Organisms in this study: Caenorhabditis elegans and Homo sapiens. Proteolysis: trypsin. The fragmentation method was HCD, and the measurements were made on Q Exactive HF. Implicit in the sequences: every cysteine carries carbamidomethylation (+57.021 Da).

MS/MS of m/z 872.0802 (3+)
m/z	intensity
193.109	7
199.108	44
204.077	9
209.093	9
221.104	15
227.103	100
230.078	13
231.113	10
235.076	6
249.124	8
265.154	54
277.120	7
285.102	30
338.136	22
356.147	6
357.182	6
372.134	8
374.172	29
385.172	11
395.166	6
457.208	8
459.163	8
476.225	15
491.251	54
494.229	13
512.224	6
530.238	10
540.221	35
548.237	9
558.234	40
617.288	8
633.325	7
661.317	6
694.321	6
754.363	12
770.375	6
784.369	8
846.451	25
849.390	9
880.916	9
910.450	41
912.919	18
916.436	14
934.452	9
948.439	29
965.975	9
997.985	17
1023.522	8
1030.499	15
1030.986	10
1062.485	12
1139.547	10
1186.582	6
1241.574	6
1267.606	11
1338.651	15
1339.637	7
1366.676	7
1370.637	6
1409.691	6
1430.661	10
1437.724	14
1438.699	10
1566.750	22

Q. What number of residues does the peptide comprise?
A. The peptide has 23 residues.

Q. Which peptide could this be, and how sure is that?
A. HM(ox)SSVPVGYTNLQHEQAVEPEFV
ID confidence: confident, 99%

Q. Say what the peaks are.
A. {"y2": 265.154, "y4": 491.251, "y13^2+": 770.375, "b2": 285.102, "b3": 372.134, "b4": 459.163, "b5": 558.234, "b13": 1430.661, "b14^2+": 784.369, "b16^2+": 912.919, "b17^2+": 948.439, "b19^2+": 1062.485, "b2-CH4SO": 221.104, "b4-CH4SO": 395.166, "b5-H2O": 540.221, "b13-CH4SO": 1366.676, "a5": 530.238, "internal EPE-H2O": 338.136, "internal EPE": 356.147, "internal PEF": 374.172}